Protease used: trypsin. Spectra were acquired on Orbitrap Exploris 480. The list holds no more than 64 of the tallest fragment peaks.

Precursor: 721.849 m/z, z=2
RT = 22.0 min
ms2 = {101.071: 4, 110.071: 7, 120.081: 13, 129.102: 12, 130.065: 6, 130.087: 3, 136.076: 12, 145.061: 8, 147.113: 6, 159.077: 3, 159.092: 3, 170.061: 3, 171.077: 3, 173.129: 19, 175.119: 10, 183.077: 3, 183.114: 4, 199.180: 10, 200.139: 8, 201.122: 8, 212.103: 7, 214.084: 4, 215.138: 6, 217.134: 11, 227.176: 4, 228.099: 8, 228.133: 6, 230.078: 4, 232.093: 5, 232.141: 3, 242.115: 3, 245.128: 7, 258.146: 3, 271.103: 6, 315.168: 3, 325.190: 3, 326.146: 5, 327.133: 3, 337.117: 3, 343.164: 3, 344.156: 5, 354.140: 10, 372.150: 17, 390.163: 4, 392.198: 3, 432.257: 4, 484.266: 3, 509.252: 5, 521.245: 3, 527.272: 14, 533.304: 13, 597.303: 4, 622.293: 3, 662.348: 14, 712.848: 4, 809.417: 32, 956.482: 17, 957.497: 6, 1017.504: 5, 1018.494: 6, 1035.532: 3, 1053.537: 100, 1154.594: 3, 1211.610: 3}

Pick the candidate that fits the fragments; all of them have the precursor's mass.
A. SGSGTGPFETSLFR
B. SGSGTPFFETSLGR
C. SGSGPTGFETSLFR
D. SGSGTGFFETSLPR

B, namely SGSGTPFFETSLGR.

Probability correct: 99%
Fragment annotation: 175.12 = y1, 232.14 = y2, 432.26 = y4, 533.30 = y5, 662.35 = y6, 809.42 = y7, 956.48 = y8, 1053.54 = y9, 527.27 = y9²⁺, 1154.59 = y10, 1211.61 = y11, 145.06 = b2, 232.09 = b3, 390.16 = b5, 1035.53 = y9-H2O, 597.30 = y11-H2O²⁺, 214.08 = b3-H2O, 271.10 = b4-H2O, 372.15 = b5-H2O, 712.85 = parent-H2O²⁺, 159.08 = int(GT), 173.13 = int(SL-CO), 183.11 = int(SL-H2O), 201.12 = int(SL), 217.13 = int(PF-CO), 245.13 = int(PF), 258.15 = int(SLG), 343.16 = int(SGTP), 392.20 = int(PFF), 120.08 = imm F